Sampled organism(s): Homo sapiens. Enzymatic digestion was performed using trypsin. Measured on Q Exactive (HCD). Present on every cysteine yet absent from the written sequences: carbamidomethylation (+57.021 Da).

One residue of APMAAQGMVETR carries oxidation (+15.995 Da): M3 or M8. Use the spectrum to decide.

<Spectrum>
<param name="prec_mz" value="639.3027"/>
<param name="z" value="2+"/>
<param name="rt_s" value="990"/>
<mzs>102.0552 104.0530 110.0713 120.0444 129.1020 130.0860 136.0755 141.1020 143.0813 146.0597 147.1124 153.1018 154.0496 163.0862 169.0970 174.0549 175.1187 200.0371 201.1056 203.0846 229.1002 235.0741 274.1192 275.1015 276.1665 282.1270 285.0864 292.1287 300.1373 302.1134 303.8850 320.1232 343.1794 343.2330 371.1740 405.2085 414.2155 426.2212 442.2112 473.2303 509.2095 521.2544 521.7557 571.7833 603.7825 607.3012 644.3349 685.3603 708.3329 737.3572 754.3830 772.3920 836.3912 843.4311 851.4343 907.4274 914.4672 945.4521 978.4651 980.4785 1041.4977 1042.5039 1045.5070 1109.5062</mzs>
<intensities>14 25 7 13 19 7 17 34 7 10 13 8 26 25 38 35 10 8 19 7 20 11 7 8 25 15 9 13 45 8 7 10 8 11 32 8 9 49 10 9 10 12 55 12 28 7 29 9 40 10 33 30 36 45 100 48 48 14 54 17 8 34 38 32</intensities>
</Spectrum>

The answer is M8, corresponding to APMAAQGM[Oxidation]VETR. The ions b3 at 300.1373, y8 at 907.4274 and y9 at 978.4651 fit M8 and not M3.

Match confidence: 99%
Ion assignments: 175.1187 y1, 276.1665 y2, 405.2085 y3, 708.3329 y6, 836.3912 y7, 907.4274 y8, 978.4651 y9, 1109.5062 y10, 603.7825 y11^2, 169.0970 b2, 300.1373 b3, 371.1740 b4, 442.2112 b5, 644.3349 y6-CH4SO, 772.3920 y7-CH4SO, 843.4311 y8-CH4SO, 914.4672 y9-CH4SO, 1045.5070 y10-CH4SO, 571.7833 y11-CH4SO^2, 282.1270 b3-H2O, 141.1020 a2, 343.1794 a4, 414.2155 a5, 607.3012 prec-CH4SO^2, 274.1192 internal MAA, 102.0552 immonium E, 104.0530 immonium M